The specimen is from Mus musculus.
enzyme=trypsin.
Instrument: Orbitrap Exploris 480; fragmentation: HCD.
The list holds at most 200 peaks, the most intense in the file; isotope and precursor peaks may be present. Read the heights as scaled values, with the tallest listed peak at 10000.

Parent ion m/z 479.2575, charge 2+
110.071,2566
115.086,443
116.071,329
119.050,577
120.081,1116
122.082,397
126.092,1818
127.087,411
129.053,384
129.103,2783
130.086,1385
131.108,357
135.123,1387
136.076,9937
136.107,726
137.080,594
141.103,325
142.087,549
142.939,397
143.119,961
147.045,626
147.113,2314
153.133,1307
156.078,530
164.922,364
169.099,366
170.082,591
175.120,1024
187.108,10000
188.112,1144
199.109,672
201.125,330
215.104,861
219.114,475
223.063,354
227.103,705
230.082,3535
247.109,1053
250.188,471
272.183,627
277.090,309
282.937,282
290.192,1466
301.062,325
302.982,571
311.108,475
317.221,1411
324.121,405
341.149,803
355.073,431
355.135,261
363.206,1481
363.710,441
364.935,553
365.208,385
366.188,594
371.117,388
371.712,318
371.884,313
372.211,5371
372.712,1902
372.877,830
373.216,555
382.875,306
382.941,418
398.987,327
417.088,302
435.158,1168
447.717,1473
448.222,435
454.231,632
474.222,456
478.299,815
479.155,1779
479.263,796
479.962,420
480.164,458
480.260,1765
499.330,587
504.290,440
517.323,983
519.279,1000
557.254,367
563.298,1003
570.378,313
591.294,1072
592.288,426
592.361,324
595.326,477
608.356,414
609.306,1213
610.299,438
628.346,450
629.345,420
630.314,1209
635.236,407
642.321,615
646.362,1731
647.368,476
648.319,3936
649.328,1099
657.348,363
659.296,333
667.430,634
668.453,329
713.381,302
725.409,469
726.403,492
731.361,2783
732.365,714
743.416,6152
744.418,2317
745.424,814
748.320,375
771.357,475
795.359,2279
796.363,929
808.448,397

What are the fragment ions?
153.133 → y1 +K[+6.0201]
290.192 → y2 +H
517.323 → y4 +NL
646.362 → y5 +E
743.416 → y6 +P
372.211 → y6^2
215.104 → b2 +DV
135.123 → y1-H2O
136.107 → y1-NH3
272.183 → y2-H2O
628.346 → y5-H2O
725.409 → y6-H2O
363.206 → y6-H2O^2
187.108 → a2
479.263 → p^2
341.149 → internal PEN
454.231 → internal PENL
591.294 → internal PENLH
110.071 → Imm-H
188.112 → a2+i
363.710 → y6-H2O^2+i
372.712 → y6^2+i
373.216 → y6^2+2i
647.368 → y5+i
744.418 → y6+i
745.424 → y6+2i

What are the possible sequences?
DVPENLHK[+6.0201] (99%)

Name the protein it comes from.
Endoribonuclease LACTB2 (Lactb2, Q99KR3), residues 248 to 255.

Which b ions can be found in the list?
b2.

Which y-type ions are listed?
y1, y2, y4, y5 and y6.

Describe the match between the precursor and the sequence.
The calculated m/z equals 479.2584; accordingly, the error equals -1.9 ppm.